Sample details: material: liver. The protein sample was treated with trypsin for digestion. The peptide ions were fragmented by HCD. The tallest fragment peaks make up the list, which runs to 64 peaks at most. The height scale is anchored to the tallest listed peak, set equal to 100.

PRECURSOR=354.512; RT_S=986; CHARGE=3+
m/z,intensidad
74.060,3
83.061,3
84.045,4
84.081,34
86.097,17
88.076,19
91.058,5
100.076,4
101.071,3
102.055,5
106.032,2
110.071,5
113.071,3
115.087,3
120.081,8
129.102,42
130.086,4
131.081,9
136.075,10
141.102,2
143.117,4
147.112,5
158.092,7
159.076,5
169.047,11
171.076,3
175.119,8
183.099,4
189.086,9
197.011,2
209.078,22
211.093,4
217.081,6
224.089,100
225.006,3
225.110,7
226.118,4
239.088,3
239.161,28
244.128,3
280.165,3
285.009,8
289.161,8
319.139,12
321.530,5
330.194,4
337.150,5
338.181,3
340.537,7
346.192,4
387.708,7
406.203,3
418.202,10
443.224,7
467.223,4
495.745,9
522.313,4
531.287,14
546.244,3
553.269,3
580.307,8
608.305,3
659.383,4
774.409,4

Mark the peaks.
y1 +R: 175.12
y2 +N: 289.16
y3 +E: 418.20
y4 +L: 531.29
y5 +K: 659.38
y5++: 330.19
y6 +D: 774.41
y6++: 387.71
y8++ +SE: 495.75
b2 +AS: 159.08
y1-NH3: 158.09
y7-H2O++: 443.22
a2: 131.08
E-H2O immonium: 84.05
K-NH3 immonium: 84.08
L/I immonium: 86.10
E immonium: 102.06

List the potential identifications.
ASEDKLENR, 0.99

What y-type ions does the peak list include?
y1, y2, y3, y4, y5, y6 and y8.